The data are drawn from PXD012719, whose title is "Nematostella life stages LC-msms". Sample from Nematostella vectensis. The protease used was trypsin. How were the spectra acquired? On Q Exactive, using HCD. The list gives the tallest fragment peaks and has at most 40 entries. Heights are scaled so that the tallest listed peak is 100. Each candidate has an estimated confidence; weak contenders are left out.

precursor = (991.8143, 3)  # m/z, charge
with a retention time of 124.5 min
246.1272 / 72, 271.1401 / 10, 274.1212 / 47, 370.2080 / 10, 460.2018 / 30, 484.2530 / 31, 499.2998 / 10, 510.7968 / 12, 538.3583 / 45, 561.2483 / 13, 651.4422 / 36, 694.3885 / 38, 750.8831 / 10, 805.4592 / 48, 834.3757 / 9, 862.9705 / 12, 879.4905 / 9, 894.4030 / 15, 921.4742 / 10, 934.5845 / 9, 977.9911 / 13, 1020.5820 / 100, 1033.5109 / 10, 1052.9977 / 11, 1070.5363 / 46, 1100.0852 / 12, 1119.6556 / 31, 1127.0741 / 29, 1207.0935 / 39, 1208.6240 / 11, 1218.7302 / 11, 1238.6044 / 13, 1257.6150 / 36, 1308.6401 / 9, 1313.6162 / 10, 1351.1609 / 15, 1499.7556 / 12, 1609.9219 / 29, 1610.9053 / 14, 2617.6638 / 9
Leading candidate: C(cam)LWTC(cam)LGQDDDPFFVVPTKPLPPDR
How sure: very high, 99%
Molecular formula: C135H201N33O39S2
Theoretical neutral mass: 2972.4201 Da
Matched intensity: 70%
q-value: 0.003
Neutral mass: 2972.421 Da
Specificity: one end was not made by the enzyme
Residues the ladder does not order: C1-L2, G7-Q8, P12-F14, P17-K19, P20-L21, P22-R25
Ion assignments:
  246.1272 a2
  274.1212 b2
  460.2018 b3
  484.2530 y4
  510.7968 y9++
  561.2483 b4
  694.3885 y6
  805.4592 y14++
  834.3757 b6
  862.9705 y15++
  977.9911 y17++
  1020.5820 y9
  1033.5109 y18-NH3++
  1070.5363 y19++
  1119.6556 y10
  1127.0741 y20++
  1207.0935 y21++
  1218.7302 y11
  1257.6150 y22++
  1609.9219 y14